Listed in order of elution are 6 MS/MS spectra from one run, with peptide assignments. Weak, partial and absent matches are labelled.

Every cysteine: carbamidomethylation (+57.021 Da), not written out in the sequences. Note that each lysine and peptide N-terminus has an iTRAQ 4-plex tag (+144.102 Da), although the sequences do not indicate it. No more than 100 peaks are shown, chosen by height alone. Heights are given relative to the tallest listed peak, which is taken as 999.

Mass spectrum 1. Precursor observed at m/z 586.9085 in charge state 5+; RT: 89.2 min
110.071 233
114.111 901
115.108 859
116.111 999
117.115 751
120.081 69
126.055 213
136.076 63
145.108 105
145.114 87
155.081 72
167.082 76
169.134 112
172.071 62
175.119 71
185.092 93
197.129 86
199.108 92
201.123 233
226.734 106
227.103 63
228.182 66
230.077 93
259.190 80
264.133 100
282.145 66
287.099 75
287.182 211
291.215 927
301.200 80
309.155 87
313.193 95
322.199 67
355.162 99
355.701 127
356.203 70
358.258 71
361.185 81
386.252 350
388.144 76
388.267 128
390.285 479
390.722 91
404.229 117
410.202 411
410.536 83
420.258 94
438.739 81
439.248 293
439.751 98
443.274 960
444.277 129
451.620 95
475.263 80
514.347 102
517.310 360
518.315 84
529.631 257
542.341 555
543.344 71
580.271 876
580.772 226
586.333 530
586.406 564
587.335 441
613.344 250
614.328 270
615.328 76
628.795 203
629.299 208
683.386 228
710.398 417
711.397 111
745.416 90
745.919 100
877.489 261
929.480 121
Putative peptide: AAVGVTGNDITTPPNKEPPPS(+79.97)PEK picked at isotope +2 (prob. 0.98)
Formula: C117[13C]9H207N31[15N]3O43P; Bonds covered: 8 of 23; Order not fixed by the main ion series: A1-A2, T6-D9, I10-S21
Peak labels: 116.111 reporter ion, 443.274 b4, 291.215 y1, 114.111 reporter ion, 115.108 reporter ion, 117.115 reporter ion, 542.341 b5, 710.398 internal-PPNKE, 410.202 internal-TPPN, 517.310 y3, 386.252 b3, 439.248 y7-H3PO4^2+, 877.489 y7-H3PO4, 613.344 internal-PNKE, 201.123 internal-VT, 683.386 y5-H3PO4, 287.182 b2, 444.277 b4 isotope, 929.480 b9, 711.397 internal-PPNKE isotope, 145.108 tag ion, 514.347 a5, 745.919 y11-H3PO4^2+ isotope, 439.751 y7-H3PO4^2+ isotope, 420.258 y2, 230.077 internal-ND, 199.108 internal-TP, 390.722 y6-H3PO4^2+, 745.416 y11-H3PO4^2+, 309.155 internal-PPN, 518.315 y3 isotope, 259.190 a2, 388.144 internal-TGND, 287.099 internal-GND, 543.344 b5 isotope, 358.258 a3, 227.103 internal-EP, 172.071 internal-GN

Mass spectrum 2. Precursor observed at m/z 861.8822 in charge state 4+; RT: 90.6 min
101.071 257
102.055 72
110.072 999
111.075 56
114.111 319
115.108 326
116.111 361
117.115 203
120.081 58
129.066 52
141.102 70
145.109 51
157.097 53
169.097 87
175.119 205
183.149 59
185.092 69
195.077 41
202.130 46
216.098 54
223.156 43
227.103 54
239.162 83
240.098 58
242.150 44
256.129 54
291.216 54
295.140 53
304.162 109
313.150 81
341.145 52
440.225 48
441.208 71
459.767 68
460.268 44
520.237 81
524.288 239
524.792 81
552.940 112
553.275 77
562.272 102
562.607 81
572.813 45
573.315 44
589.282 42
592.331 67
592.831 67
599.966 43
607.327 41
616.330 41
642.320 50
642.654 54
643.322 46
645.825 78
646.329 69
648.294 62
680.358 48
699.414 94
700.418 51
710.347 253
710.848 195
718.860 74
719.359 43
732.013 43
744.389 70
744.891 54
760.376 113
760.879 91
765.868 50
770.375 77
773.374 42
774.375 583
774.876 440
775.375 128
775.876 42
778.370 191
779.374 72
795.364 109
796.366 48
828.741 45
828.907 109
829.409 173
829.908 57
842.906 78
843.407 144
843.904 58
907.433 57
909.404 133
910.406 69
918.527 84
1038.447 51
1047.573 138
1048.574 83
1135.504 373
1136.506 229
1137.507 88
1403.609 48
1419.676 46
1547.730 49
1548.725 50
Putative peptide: GSSTSVDNRELEQHIQTS(+79.97)DPENFQSEER picked at isotope +1 (prob. 0.60); or GSSTSVDNRELEQHIQT(+79.97)SDPENFQSEER picked at isotope +1 (prob. 0.35)
Peak labels for the first candidate: 110.072 imm(H), 774.375 b13^2+, 774.876 b13^2+ isotope, 1135.504 y9, 116.111 reporter ion, 115.108 reporter ion, 114.111 reporter ion, 101.071 imm(Q), 710.347 b12^2+, 1136.506 y9 isotope, 175.119 y1, 117.115 reporter ion, 710.848 b12^2+ isotope, 778.370 b7, 843.407 b14^2+ isotope, 909.404 y7, 775.375 b13^2+ 2nd isotope, 304.162 y2, 795.364 y6, 562.272 b14^3+, 1137.507 y9 2nd isotope, 562.607 b14^3+ isotope, 520.237 y4, 842.906 b14^2+, 645.825 b11^2+, 102.055 imm(E), 779.374 b7 isotope, 646.329 b11^2+ isotope, 910.406 y7 isotope, 648.294 y5, 843.904 b14^2+ 2nd isotope, 120.081 imm(F), 111.075 imm(H) isotope, 216.098 internal-QS, 227.103 internal-PE, 341.145 internal-PEN, 145.109 tag ion, 1038.447 y8, 765.868 b13-NH3^2+, 1548.725 b13 isotope, 1547.730 b13, 796.366 y6 isotope, 202.130 b1, 1419.676 b12, 242.150 internal-IQ, 599.966 b15^3+, 775.876 b13^2+ 3rd isotope, 589.282 b10^2+

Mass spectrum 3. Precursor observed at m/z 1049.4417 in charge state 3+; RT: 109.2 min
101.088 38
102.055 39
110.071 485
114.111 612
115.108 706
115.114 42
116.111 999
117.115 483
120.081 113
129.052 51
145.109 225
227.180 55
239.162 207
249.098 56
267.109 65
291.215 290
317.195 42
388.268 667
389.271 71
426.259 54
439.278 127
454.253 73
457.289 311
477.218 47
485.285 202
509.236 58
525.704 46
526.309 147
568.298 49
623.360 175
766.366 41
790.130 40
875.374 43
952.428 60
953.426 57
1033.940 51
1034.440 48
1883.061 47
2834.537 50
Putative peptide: TAHNS(+79.97)EADLEESFNEHELEPSS(+79.97)PK picked at isotope +1 (prob. 0.80)
Peak labels: 116.111 reporter ion, 115.108 reporter ion, 388.268 y2, 114.111 reporter ion, 110.071 imm(H), 117.115 reporter ion, 457.289 y3-H3PO4, 291.215 y1, 145.109 tag ion, 120.081 imm(F), 454.253 b3, 389.271 y2 isotope, 267.109 internal-EH, 952.428 b8-H3PO4, 509.236 internal-EHEL, 953.426 b8-H3PO4 isotope, 249.098 internal-EH-H2O, 426.259 a3, 1033.940 b17-H3PO4^2+, 568.298 b4, 1034.440 b17-H3PO4^2+ isotope, 525.704 b8^2+, 115.114 reporter ion, 317.195 b2, 766.366 b6-H3PO4, 102.055 imm(E)

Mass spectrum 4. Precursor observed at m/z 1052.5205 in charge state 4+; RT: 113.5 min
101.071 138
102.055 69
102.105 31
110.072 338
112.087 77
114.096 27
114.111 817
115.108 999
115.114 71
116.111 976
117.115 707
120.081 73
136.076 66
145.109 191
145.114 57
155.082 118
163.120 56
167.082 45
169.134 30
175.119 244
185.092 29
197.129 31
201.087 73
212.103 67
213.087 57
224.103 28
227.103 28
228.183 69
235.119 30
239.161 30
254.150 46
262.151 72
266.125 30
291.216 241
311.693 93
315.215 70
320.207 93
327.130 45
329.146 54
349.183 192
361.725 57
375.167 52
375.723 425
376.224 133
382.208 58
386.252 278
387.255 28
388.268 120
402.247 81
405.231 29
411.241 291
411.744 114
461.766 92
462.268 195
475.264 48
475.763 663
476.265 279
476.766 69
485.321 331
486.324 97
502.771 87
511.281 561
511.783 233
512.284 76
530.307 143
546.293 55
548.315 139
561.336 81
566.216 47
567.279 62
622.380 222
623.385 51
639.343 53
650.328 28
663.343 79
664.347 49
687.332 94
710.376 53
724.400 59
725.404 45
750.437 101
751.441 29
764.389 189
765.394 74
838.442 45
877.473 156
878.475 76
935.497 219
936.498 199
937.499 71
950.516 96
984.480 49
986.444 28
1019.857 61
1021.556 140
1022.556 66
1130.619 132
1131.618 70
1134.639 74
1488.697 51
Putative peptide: AVAVHQAEALPGPS(+79.97)LDQWHRSAGEDNDGPVLTDEQK picked at isotope +1 (prob. 0.50); or AVAVHQAEALPGPSLDQWHRS(+79.97)AGEDNDGPVLTDEQK picked at isotope +1 (prob. 0.35)
Peak labels for the first candidate: 115.108 reporter ion, 116.111 reporter ion, 114.111 reporter ion, 117.115 reporter ion, 475.763 b8^2+, 511.281 b9^2+, 375.723 b6^2+, 110.072 imm(H), 485.321 b4, 411.241 b7^2+, 476.265 b8^2+ isotope, 386.252 b3, 291.216 y1, 511.783 b9^2+ isotope, 622.380 b5, 145.109 tag ion, 764.389 y5, 877.473 y6, 530.307 y3-H2O, 1021.556 b9, 548.315 y3, 101.071 imm(Q), 376.224 b6^2+ isotope, 1130.619 y9, 155.082 internal-PG, 411.744 b7^2+ isotope, 750.437 b6, 486.324 b4 isotope, 950.516 b8, 311.693 b5^2+, 502.771 b9-NH3^2+, 402.247 y2-NH3, 663.343 y4, 112.087 imm(R-NH3), 512.284 b9^2+ 2nd isotope, 878.475 y6 isotope, 1134.639 b10, 765.394 y5 isotope, 201.087 internal-AE, 115.114 reporter ion, 315.215 b2, 1131.618 y9 isotope, 476.766 b8^2+ 2nd isotope, 102.055 imm(E), 1022.556 b9 isotope, 567.279 internal-WHRS, 329.146 internal-QAE, 623.385 b5 isotope, 664.347 y4 isotope, 254.150 internal-GPV, 197.129 internal-PV, 266.125 internal-HQ, 169.134 internal-PV-CO, 751.441 b6 isotope, 387.255 b3 isotope

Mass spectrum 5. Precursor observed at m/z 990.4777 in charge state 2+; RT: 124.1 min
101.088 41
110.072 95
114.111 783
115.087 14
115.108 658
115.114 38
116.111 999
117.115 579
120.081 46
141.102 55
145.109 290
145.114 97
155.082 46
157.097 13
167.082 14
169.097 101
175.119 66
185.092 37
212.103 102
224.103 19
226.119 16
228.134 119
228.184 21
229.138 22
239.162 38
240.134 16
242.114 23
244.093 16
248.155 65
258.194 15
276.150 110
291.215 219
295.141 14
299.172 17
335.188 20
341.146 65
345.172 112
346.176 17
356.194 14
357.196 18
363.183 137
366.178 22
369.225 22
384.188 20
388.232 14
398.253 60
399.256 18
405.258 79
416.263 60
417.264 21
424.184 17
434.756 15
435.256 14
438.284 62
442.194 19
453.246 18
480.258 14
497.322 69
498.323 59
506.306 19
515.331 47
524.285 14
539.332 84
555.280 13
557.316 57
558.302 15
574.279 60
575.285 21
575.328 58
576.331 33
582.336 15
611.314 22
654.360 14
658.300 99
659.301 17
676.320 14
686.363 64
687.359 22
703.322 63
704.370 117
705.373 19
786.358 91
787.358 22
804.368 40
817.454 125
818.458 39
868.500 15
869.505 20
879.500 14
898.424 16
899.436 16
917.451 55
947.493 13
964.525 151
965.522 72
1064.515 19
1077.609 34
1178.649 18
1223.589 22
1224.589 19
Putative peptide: MSPNETLFLES(+79.97)TNK picked at isotope +1 (prob. 0.95)
Formula: C77[13C]6H136N19[15N]2O30PS; Bonds covered: 10 of 13; Order not fixed by the main ion series: P3-N4, L9-S11
Peak labels: 116.111 reporter ion, 114.111 reporter ion, 115.108 reporter ion, 117.115 reporter ion, 145.109 tag ion, 291.215 y1, 964.525 y7-H3PO4, 363.183 b2, 817.454 y6-H3PO4, 704.370 y5-H3PO4, 345.172 b2-H2O, 276.150 b1, 212.103 internal-PN, 786.358 b6-H2O, 405.258 y2, 965.522 y7-H3PO4 isotope, 341.146 internal-PNE, 248.155 a1, 703.322 b5, 574.279 b4, 575.328 y4-H3PO4, 917.451 b7, 120.081 imm(F), 804.368 b6, 818.458 y6-H3PO4 isotope, 115.114 reporter ion, 185.092 internal-SP, 1077.609 y8-H3PO4, 576.331 y4-H3PO4 isotope, 787.358 b6-H2O isotope, 575.285 b4 isotope, 335.188 a2, 442.194 internal-PNET, 506.306 y3, 705.373 y5-H3PO4 isotope, 1064.515 b8, 1178.649 y9-H3PO4, 346.176 b2-H2O isotope, 899.436 b7-H2O, 244.093 internal-NE, 167.082 internal-SP-H2O, 388.232 y2-NH3, 555.280 internal-PNETL, 157.097 internal-SP-CO

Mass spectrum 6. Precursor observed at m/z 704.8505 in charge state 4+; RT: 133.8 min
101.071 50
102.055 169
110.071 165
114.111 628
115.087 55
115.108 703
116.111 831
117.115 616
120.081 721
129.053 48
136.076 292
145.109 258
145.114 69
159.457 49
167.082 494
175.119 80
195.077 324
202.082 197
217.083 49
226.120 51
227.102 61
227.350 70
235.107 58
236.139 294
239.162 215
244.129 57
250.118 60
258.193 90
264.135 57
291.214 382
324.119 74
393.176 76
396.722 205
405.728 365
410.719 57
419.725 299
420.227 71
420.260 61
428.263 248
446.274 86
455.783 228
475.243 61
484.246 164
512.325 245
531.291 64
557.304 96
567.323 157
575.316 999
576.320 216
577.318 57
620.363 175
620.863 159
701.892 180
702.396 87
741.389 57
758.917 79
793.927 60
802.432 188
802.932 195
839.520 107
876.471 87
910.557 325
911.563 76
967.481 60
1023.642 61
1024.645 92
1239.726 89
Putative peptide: LSTEPS(+79.97)PEFSNYSEIAKFEK picked at isotope +1 (prob. 0.98)
Formula: C116[13C]9H192N26[15N]3O42P; Bonds covered: 13 of 19; Order not fixed by the main ion series: S2-T3, P5-F9, S13-E14
Peak labels: 575.316 b4, 116.111 reporter ion, 120.081 imm(F), 115.108 reporter ion, 114.111 reporter ion, 117.115 reporter ion, 291.214 y1, 910.557 y5, 136.076 imm(Y), 145.109 tag ion, 428.263 b3-H2O, 512.325 y6^2+, 455.783 y5^2+, 576.320 b4 isotope, 202.082 internal-SN, 802.932 y11^2+ isotope, 802.432 y11^2+, 701.892 y9^2+, 620.363 y8^2+, 102.055 imm(E), 620.863 y8^2+ isotope, 567.323 y3, 839.520 y4, 557.304 b4-H2O, 1024.645 y6 isotope, 258.193 b1, 1239.726 y8, 702.396 y9^2+ isotope, 446.274 b3, 758.917 y10^2+, 911.563 y5 isotope, 227.102 internal-EP, 420.260 y2, 1023.642 y6, 967.481 b8-H3PO4, 793.927 y11-NH3^2+, 235.107 internal-FS, 577.318 b4 2nd isotope, 741.389 b6-H3PO4, 217.083 internal-SE

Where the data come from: Origin (species): Mus musculus. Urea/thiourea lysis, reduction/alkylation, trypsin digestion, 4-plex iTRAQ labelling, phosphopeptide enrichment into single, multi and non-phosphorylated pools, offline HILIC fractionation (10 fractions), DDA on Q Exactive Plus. Recorded for this sample: material: primary astrocytes; extract: singly phosphorylated peptides; fraction: 2. Protease for the digest: trypsin.